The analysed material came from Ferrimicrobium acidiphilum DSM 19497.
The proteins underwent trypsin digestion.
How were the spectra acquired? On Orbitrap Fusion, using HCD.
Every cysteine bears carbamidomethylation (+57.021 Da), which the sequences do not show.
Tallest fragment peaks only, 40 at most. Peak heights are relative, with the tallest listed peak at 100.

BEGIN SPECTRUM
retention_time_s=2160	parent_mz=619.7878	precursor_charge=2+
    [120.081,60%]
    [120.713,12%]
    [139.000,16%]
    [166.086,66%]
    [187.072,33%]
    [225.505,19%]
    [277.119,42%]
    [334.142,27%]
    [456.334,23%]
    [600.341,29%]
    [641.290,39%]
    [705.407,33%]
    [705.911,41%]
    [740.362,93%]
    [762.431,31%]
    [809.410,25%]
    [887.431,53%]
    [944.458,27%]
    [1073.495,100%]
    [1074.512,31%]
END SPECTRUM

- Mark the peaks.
  166.09 -> y1 +F; 641.29 -> b6; 740.36 -> b7 +V; 887.43 -> b8 +F; 944.46 -> b9 +G; 1073.50 -> b10 +E; 277.12 -> y2-18; 334.14 -> y3-18; 187.07 -> internal GE; 120.08 -> imm. F

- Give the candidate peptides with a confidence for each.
  SSSEHLVFGEF
How sure: 99%